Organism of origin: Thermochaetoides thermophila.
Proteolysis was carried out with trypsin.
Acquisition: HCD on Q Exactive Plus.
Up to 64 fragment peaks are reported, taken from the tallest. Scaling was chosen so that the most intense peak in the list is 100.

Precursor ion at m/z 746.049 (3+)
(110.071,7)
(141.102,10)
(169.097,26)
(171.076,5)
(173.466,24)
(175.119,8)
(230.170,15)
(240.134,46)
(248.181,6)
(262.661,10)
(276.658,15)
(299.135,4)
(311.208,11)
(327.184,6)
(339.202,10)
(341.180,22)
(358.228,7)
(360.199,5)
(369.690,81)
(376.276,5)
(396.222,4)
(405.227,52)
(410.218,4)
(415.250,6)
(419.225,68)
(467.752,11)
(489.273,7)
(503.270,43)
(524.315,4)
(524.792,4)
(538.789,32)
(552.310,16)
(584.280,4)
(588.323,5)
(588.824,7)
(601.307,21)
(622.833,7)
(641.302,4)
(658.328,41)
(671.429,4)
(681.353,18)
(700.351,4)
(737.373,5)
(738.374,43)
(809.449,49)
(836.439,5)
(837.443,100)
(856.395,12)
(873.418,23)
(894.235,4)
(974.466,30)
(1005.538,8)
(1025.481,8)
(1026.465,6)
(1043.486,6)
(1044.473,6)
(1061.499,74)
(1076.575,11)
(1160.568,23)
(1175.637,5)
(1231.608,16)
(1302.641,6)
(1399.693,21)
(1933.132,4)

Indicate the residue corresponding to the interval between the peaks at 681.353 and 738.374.
The distance between the peaks is 57.021, which fits the residue mass of glycine (G), 57.021.

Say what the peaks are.
175.119 y1+ +R | 360.199 y4+ +GAG | 601.307 y7+ +PGS | 658.328 y8+ +G | 873.418 y10+ +QS | 974.466 y11+ +T | 1061.499 y12+ +S | 1160.568 y13+ +V | 1231.608 y14+ +A | 1302.641 y15+ +A | 1399.693 y16+ +P | 700.351 y16++ | 358.228 b1+ +(+229.16)-Q | 415.250 b2+ +G | 552.310 b3+ +H | 276.658 b3++ | 681.353 b4+ +E | 341.180 b4++ | 738.374 b5+ +G | 369.690 b5++ | 837.443 b6+ +V | 419.225 b6++ | 467.752 b7++ +P | 1005.538 b8+ +A | 503.270 b8++ | 1076.575 b9+ +A | 538.789 b9++ | 1175.637 b10+ +V | 588.323 b10++ | 584.280 y7-NH3+ | 641.302 y8-NH3+ | 856.395 y10-NH3+ | 1043.486 y12-H2O+ | 1044.473 y12-NH3+ | 410.218 b6-H2O++ | 622.833 b11-H2O++ | 524.315 a3+ | 809.449 a6+ | 141.102 internal-PA-CO | 169.097 internal-PA | 240.134 internal-PAA | 299.135 internal-SGPG | 339.202 internal-VPAA | 110.071 immonium H | 230.170 intact tag | 588.824 b10++ isotope

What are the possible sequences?
(+229.16)-QGHEGVPAAVSTQSGPGSGAGR (almost certain, 99%)

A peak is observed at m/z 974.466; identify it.
The ion y11+ accounts for m/z 974.466: the last 11 residues (TQSGPGSGAGR), charge 1+.

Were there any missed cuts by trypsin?
No site was missed.